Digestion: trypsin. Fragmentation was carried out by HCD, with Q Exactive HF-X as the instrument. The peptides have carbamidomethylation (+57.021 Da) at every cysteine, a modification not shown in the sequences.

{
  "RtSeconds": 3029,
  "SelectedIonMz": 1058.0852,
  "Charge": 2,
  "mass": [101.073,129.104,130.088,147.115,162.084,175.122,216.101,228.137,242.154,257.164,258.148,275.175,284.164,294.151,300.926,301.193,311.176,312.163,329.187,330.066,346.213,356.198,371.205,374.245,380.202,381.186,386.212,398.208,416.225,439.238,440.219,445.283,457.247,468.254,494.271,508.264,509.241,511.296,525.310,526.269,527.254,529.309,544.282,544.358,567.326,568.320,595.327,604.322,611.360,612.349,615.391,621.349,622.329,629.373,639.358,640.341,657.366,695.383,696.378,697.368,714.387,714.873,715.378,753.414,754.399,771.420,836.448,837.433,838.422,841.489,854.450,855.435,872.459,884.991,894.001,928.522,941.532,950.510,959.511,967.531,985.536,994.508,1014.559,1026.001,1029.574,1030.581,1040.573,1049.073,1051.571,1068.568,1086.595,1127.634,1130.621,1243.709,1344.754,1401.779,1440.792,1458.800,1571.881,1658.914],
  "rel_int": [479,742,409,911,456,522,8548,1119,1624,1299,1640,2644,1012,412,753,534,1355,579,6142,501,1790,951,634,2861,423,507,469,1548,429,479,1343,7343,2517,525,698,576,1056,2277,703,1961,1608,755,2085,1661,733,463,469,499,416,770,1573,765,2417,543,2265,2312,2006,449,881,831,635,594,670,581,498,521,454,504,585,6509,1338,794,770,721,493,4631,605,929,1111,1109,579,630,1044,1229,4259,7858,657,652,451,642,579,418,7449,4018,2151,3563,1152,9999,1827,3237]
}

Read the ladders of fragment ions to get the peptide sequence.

Precursor at m/z 1058.0852 and 2+, hence neutral mass 2114.156 Da.

y ions: C-terminus first, starting mass water plus a proton (19.018):
y1 147.115: +128.097 = K
y2 275.175: +128.060 = Q
y3 374.245: +99.070 = V
y4 445.283: +71.038 = A
y5 544.358: +99.075 = V
y6 615.391: +71.033 = A
y8 841.489: +226.098 = a gap, perhaps E + P
y9 928.522: +87.033 = S
y10 1029.574: +101.052 = T
y11 1130.621: +101.047 = T
y12 1243.709: +113.088 = L/I
y13 1344.754: +101.045 = T
y14 1401.779: +57.025 = G
y15 1458.800: +57.021 = G
y16 1571.881: +113.081 = L/I
y17 1658.914: +87.033 = S
The whole peptide (MH+) lies 456.25 above the last y ion, matching a gap, left open

b fragments, read from the N-terminus, starting with one proton (1.007):
b2 216.101: +215.094 = a gap, perhaps N + T, or Q + S
b3 329.187: +113.086 = L/I
b4 457.247: +128.060 = Q
b5 544.282: +87.035 = S
b6 657.366: +113.084 = L/I
b7 714.387: +57.021 = G
b9 872.459: +158.072 = a gap, perhaps A + S, or G + T
b10 985.536: +113.077 = L/I
b11 1086.595: +101.059 = T

Putting the steps together: [215.094]LQSLGGTLTTS[226.098]AVAVQK. This is not a full sequence. L = Leu or Ile.

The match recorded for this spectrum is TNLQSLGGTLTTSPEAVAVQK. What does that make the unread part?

Gap 215.094 -> TN (215.091)
Gap 226.098 -> PE (226.095)
The peptide's calculated mass is 2114.122 Da.

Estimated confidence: 0.99
Assigned peaks:
147.115	y1
275.175	y2
374.245	y3
445.283	y4
544.358	y5
615.391	y6
841.489	y8
928.522	y9
1029.574	y10
1130.621	y11
1243.709	y12
1344.754	y13
1401.779	y14
1458.800	y15
1571.881	y16
1658.914	y17
894.001	y18++
216.101	b2
329.187	b3
457.247	b4
544.282	b5
657.366	b6
714.387	b7
872.459	b9
985.536	b10
1086.595	b11
129.104	y1-H2O
130.088	y1-NH3
257.164	y2-H2O
258.148	y2-NH3
1440.792	y15-H2O
884.991	y18-H2O++
941.532	y19-H2O++
311.176	b3-H2O
312.163	b3-NH3
439.238	b4-H2O
440.219	b4-NH3
526.269	b5-H2O
527.254	b5-NH3
639.358	b6-H2O
640.341	b6-NH3
696.378	b7-H2O
854.450	b9-H2O
855.435	b9-NH3
967.531	b10-H2O
301.193	a3
629.373	a6
1049.073	p-H2O++
228.137	int(NL)
242.154	int(LQ)
356.198	int(NLQ)
386.212	int(QSLG)
468.254	int(PEAVA)
101.073	imm. Q